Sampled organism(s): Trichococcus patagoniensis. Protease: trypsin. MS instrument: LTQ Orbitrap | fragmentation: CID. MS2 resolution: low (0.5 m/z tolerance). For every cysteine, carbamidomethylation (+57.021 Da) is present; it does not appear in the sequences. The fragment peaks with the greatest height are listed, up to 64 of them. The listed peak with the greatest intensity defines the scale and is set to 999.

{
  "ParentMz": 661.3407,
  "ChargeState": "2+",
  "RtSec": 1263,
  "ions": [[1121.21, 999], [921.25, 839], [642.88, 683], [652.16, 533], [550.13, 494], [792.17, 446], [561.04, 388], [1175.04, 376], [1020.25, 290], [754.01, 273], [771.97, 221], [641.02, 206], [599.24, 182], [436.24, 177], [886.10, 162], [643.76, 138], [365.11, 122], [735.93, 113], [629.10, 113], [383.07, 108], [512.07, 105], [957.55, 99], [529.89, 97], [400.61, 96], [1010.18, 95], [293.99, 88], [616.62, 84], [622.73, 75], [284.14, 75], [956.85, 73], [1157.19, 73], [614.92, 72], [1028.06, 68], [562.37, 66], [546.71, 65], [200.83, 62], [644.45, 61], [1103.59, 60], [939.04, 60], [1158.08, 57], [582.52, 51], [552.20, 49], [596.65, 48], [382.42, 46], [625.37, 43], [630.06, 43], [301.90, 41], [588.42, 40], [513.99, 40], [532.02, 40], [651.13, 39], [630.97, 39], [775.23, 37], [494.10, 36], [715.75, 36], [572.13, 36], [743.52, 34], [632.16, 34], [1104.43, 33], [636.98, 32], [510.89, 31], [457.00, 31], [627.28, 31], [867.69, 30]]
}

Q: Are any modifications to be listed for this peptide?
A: Yes, the peptide bears oxidation on M11.

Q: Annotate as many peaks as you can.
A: 200.83 (b2+), 284.14 (b3-H2O+), 293.99 (y2+), 301.90 (b3+), 365.11 (y3+), 383.07 (b4-H2O+), 436.24 (y4+), 512.07 (b5-H2O+), 529.89 (b5+), 532.02 (y5-H2O+), 550.13 (y5+), 561.04 (y10++), 641.02 (b6-H2O+), 652.16 (precursor-H2O++), 754.01 (b7-H2O+), 771.97 (b7+), 775.23 (y7-NH3+), 792.17 (y7+), 886.10 (b8+), 921.25 (y8+), 1010.18 (b10-H2O+), 1020.25 (y9+), 1121.21 (y10+)

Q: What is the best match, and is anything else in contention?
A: TVTVEEINAAM[Oxidation]K
ID confidence: 99%

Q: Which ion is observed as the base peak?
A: At m/z 1121.21: y10+, corresponding to the last 10 residues (TVEEINAAMK), charge 1+.